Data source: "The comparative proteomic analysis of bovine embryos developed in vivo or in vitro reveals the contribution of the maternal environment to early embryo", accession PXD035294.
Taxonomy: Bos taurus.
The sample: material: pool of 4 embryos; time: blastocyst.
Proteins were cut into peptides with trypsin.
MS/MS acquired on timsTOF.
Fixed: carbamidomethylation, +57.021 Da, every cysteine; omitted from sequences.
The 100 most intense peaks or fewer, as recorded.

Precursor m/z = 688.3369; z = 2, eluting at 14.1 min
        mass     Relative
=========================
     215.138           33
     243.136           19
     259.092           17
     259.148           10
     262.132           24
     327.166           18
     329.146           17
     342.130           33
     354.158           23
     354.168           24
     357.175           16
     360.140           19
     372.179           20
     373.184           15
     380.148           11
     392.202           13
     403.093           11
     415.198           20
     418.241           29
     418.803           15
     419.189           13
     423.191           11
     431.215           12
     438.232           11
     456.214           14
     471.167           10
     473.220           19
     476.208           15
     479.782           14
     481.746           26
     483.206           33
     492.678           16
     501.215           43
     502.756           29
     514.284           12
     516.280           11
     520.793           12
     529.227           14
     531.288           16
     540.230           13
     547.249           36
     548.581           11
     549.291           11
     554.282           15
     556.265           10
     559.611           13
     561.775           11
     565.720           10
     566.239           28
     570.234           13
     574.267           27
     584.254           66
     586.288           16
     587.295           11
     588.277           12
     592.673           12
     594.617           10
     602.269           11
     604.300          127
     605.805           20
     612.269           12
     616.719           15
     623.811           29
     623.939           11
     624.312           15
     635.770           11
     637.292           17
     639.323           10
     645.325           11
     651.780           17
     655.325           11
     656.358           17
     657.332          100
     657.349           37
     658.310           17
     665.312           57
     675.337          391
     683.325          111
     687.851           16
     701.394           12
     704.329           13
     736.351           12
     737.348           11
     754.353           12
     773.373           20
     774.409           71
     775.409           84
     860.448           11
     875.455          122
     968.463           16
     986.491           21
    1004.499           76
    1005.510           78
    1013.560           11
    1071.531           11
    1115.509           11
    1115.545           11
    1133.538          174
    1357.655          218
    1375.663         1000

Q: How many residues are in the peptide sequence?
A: Residues: 12.

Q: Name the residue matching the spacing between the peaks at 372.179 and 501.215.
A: The gap amounts to 129.036; the matching residue is glutamate (E) at residue mass 129.043.

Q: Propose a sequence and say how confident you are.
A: ELEETVAGERDK
Posterior probability: 99%
Also possible: none

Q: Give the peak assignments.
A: 1375.663 parent | 675.337 y6 | 1133.538 y10 | 604.300 y5 | 875.455 y8 | 683.325 b6-H2O | 657.332 y6-H2O | 1005.510 y9 M+1 | 1004.499 y9 | 774.409 y7 | 584.254 b5-H2O | 501.215 b4 | 215.138 a2 | 342.130 int. EET-H2O | 483.206 b4-H2O | 418.241 y3 | 623.811 y11++ | 502.756 y9++ | 574.267 a5 | 354.168 b3-H2O | 986.491 y9-H2O | 372.179 b3 | 243.136 b2 | 360.140 int. EET | 473.220 a4 | 259.092 int. EE | 658.310 y6-NH3 | 586.288 y5-H2O | 357.175 int. VAGE | 624.312 y11++ M+1 | 754.353 b7-H2O | 438.232 y8++ | 587.295 y5-H2O M+1 | 602.269 b5 | 1115.545 y10-H2O

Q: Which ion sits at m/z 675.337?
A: The ion at m/z 675.337 is y6, corresponding to the last 6 residues (AGERDK), charge 1+.

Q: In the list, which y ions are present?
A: y3, y5, y6, y7, y8, y9, y10 and y11.